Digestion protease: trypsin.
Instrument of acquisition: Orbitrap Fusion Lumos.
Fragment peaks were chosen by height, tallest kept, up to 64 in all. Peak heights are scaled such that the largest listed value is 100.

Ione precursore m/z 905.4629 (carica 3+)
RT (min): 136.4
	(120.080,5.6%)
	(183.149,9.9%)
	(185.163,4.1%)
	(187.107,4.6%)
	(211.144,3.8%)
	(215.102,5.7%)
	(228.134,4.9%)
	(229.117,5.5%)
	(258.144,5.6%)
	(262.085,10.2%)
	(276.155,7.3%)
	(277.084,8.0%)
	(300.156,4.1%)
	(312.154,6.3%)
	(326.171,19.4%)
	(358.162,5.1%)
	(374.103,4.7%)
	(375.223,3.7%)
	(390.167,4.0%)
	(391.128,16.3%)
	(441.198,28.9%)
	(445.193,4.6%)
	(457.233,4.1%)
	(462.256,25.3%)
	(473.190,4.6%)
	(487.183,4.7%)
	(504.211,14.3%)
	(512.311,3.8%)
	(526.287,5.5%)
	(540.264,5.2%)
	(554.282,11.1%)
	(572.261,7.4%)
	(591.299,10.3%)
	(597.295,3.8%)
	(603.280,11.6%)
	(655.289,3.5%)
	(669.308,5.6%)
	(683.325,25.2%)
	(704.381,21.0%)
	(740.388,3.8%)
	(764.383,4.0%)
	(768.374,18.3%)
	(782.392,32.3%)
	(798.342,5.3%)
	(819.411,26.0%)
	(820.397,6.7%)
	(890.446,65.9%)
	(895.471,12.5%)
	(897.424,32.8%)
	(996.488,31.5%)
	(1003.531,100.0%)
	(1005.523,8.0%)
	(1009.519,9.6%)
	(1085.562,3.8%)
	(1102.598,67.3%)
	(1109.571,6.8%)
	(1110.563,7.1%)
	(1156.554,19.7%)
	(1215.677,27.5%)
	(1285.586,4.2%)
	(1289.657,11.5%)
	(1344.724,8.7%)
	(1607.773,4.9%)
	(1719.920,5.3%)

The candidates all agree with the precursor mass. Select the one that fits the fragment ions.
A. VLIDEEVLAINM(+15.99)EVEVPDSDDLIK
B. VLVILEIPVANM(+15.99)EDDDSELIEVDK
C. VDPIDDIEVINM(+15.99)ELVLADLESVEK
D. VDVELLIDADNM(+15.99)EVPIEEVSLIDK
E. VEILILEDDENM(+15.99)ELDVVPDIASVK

C: VDPIDDIEVINM(+15.99)ELVLADLESVEK. b and y ions that find a matching peak: 0 for A, 0 for B, 19 for C, 2 for D and 1 for E.

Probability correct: 99%
Assigned peaks:
183.149: internal PI-CO
187.107: a2
211.144: internal PI
215.102: b2
228.134: internal IN
229.117: internal ID
258.144: y2-H2O
262.085: internal NM(+15.99)
276.155: y2
277.084: internal M(+15.99)E
300.156: internal LAD
312.154: b3
326.171: internal DPI
358.162: internal DIE
375.223: y3
390.167: internal M(+15.99)EL
391.128: internal NM(+15.99)E
441.198: internal DPID
445.193: internal DLES
462.256: y4
473.190: internal DDIE
504.211: internal INM(+15.99)E
540.264: b5
554.282: internal PIDDI
591.299: y5
655.289: b6
683.325: internal PIDDIE
704.381: y6
768.374: b7
819.411: y7
890.446: y8
897.424: b8
996.488: b9
1003.531: y9
1085.562: y10-NH3
1102.598: y10
1109.571: b10
1215.677: y11
1344.724: y12